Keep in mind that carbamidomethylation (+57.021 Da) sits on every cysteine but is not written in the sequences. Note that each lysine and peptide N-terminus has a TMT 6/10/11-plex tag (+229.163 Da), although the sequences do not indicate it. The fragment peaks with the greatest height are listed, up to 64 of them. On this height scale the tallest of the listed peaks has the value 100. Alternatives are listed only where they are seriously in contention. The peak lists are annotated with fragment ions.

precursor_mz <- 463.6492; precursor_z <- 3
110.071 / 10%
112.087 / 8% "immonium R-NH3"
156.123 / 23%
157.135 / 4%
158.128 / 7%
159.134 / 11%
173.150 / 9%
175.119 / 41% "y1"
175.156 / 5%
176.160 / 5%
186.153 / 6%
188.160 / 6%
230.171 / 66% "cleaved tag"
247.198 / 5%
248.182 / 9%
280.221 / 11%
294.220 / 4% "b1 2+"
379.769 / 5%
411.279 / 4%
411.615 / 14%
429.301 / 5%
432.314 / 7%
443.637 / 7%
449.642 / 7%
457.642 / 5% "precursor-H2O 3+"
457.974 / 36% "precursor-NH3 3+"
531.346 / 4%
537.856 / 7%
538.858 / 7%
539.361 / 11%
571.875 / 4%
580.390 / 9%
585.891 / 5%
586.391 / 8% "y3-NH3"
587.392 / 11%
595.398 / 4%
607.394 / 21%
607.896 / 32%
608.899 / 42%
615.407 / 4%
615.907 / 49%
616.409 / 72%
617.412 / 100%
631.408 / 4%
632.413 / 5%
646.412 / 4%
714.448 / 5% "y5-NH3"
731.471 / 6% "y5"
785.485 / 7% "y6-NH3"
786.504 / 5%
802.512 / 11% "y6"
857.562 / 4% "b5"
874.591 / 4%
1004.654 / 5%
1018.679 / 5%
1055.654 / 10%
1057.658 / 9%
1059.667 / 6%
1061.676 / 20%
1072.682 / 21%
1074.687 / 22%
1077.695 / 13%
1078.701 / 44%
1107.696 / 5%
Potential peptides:
- KAGAAKR (confidence 90%)
Molecular formula: C53[13C]12H116N15[15N]3O14; Precursor mass error: +1.8 ppm; Intensity explained: 22%; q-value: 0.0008; Neutral mass: 1387.926 Da; Residues the ladder does not order: G3-A5

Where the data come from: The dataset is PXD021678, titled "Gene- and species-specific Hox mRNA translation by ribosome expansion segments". Sample from Mus musculus. Proteins were proteolysed with trypsin. MS2 spectra: HCD, acquired on LTQ Orbitrap Elite.